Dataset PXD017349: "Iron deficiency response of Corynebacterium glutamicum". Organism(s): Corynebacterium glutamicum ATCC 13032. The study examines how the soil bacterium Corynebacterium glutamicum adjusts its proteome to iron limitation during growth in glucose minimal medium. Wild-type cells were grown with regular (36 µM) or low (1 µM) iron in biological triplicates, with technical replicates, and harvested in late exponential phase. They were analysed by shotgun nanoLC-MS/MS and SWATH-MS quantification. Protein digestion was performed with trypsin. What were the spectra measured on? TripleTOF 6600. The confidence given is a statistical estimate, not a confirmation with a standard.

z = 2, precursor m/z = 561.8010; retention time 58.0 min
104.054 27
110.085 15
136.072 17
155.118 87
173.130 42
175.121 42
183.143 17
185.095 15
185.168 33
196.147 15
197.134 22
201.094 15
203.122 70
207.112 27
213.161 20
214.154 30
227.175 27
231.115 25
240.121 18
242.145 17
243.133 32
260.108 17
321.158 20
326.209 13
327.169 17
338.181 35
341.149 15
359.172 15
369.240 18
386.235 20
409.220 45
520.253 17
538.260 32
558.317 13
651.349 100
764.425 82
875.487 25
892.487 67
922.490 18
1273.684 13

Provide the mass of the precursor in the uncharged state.
1121.587 Da, obtained as 2 × (m/z − 1.00728).

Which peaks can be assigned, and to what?
651.349 y5, 764.425 y6, 203.122 a2, 892.487 y7, 409.220 y3, 175.121 y1, 338.181 y2, 538.260 y4, 243.133 int(IE), 227.175 int(LI), 104.054 immonium M, 231.115 b2, 321.158 y2-NH3, 520.253 y4-H2O, 359.172 b3

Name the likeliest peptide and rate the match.
VMQLIEAYR
Chance of being right: 99%
Lower-ranked matches: nothing close

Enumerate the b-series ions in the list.
b2 and b3.

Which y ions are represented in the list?
y1, y2, y3, y4, y5, y6 and y7.

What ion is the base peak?
The ion y5 accounts for m/z 651.349: the last 5 residues (IEAYR), charge 1+.